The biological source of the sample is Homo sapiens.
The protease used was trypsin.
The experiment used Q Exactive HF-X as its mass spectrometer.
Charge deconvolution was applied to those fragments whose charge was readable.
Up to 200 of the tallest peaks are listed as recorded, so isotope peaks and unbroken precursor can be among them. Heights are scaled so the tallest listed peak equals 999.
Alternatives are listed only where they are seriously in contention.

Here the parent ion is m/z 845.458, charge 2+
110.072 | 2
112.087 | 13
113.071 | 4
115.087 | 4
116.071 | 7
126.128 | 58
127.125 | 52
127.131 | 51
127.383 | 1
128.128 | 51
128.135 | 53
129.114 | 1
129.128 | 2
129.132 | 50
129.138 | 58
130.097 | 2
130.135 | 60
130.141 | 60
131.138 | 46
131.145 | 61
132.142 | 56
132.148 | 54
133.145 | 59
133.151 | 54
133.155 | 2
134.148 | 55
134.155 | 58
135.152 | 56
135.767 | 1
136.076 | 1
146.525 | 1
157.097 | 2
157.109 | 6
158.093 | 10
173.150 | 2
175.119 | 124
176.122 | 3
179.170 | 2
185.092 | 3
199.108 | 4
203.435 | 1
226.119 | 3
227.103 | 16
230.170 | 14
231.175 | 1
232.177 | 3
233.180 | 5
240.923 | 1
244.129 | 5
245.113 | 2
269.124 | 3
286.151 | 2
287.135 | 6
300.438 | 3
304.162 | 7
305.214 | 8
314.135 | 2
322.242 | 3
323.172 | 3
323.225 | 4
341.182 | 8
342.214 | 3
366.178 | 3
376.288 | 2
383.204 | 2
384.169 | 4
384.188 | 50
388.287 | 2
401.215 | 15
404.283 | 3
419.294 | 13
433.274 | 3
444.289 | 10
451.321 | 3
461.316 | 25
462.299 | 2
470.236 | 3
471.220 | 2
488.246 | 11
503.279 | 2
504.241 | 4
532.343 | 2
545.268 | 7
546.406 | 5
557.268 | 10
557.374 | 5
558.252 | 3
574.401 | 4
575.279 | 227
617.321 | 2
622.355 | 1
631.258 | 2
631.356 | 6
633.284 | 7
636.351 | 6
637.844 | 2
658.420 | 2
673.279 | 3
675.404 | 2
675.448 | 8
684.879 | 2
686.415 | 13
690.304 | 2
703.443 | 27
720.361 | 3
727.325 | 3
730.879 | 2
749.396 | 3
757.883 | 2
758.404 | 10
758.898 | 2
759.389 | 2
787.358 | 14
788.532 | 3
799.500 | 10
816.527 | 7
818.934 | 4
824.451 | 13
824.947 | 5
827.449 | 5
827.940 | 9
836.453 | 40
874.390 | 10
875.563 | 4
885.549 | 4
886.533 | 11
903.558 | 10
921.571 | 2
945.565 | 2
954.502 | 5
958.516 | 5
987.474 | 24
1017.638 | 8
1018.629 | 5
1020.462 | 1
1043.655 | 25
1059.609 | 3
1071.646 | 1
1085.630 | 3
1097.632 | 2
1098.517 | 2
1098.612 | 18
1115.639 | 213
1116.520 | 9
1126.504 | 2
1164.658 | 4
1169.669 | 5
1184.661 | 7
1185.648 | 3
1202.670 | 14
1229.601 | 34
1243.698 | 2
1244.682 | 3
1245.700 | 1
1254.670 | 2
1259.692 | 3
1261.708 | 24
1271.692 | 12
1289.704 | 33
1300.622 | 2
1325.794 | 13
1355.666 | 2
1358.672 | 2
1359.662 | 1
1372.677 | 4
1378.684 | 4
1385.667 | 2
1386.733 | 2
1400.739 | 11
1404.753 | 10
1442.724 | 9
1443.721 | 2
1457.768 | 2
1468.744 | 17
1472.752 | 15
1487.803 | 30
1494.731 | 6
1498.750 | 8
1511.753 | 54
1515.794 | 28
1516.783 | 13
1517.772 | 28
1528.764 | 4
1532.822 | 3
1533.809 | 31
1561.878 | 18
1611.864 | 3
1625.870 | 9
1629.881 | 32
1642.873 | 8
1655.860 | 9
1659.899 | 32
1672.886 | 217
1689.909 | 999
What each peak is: y1 +R 175.119, y2 +E 304.162, y3 +P 401.215, y4 +S 488.246, y5 +S 575.279, y6 +D 690.304, y7 +P 787.358, y8 +S 874.390, y9 +I 987.474, y10 +E 1116.520, y11 +L 1229.601, b1 +[TMTpro]-R 461.316, b2 +L 574.401, b3 +E 703.443, b4 +I 816.527, b5 +S 903.558, b7 +PD 1115.639, b8 +S 1202.670, b9 +S 1289.704, b11 +PE 1515.794, b11^2+ 758.404, y1-18 157.109, y1-17 158.093, y2-18 286.151, y2-17 287.135, y3-18 383.204, y3-17 384.188, y4-18 470.236, y4-17 471.220, y5-18 557.268, y5-17 558.252, y6-17 673.279, y10-18 1098.517, b2-17 557.374, b3-17 686.415, b4-17 799.500, b5-18 885.549, b5-17 886.533, b7-18 1097.632, b7-17 1098.612, b8-18 1184.661, b8-17 1185.648, b9-18 1271.692, b9-18^2+ 636.351, b10-18^2+ 684.879, b11-18^2+ 749.396, a2 546.406, a3 675.448, a4 788.532, a5 875.563, a9 1261.708, a11 1487.803, precursor-18^2+ 836.453, precursor 1689.909, SPE internal 314.135, immonium R-17 112.087, immonium R 129.114, cleaved tag 305.214, tag reporter 126.128, tag reporter 127.125, tag reporter 127.131, tag reporter 128.128, tag reporter 128.135, tag reporter 129.128, tag reporter 129.132, tag reporter 129.138, tag reporter 130.135, tag reporter 130.141, tag reporter 131.138, tag reporter 131.145, tag reporter 132.142, tag reporter 132.148, tag reporter 133.145, tag reporter 133.151, tag reporter 133.155, tag reporter 134.148, tag reporter 134.155, tag reporter 135.152, y1 iso1 176.122
Peptide: [TMTpro]-RLEISPDSSPER - 0.99
Mods: a TMTpro tag on the N-terminus
Molecular formula: C65[13C]7H121N19[15N]2O25
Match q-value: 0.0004
Protein's organism: Homo sapiens
Neutral mass: 1688.901 Da
Stretches of unproven order: none